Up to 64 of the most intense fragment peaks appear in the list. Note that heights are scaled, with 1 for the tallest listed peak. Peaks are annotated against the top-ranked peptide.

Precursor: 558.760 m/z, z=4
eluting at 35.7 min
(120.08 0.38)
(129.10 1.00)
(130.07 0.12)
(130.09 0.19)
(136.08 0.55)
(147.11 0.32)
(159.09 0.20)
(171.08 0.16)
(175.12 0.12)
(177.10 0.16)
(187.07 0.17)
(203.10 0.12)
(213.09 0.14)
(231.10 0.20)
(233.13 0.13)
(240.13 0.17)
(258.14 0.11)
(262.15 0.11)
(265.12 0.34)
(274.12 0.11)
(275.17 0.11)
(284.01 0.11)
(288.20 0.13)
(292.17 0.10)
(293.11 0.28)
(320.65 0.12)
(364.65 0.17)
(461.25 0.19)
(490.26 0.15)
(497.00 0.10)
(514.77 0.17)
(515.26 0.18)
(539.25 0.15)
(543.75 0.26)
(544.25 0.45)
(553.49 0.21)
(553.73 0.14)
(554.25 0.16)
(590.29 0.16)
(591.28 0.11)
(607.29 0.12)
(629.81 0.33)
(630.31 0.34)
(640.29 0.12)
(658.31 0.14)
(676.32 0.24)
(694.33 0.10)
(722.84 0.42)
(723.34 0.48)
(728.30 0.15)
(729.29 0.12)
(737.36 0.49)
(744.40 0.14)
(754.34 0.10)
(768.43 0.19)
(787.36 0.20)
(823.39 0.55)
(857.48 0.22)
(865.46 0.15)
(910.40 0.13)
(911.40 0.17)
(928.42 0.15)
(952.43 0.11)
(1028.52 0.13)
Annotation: 147.11 y1, 275.17 y2, 461.25 y3, 590.29 y4, 737.36 y5, 865.46 y6, 1028.52 y7, 514.77 y7^2+, 629.81 y9^2+, 694.33 y10^2+, 722.84 y11^2+, 787.36 y12^2+, 129.10 y1-18, 130.09 y1-17, 258.14 y2-17, 554.25 p-18^4+, 120.08 imm F, 136.08 imm Y, 159.09 imm W, 515.26 y7^2+ 13C, 630.31 y9^2+ 13C, 723.34 y11^2+ 13C
Best hit: (ac)-EKEETEGETEYKFEWQK (prob. 0.90)
Modified residues: acetylation on the N-terminus | Calculated monoisotopic mass: 2230.9906 Da | Intensity explained: 47% | Protein match: Corepressor interacting with RBPJ 1 (CIR1, Q86X95) | Position in protein: 84-100 | Taxon: Homo sapiens | Measured neutral mass: 2231.011 Da

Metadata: The sample was prepared from Homo sapiens. Peptides were produced with trypsin as the protease. Fragmentation technique: HCD.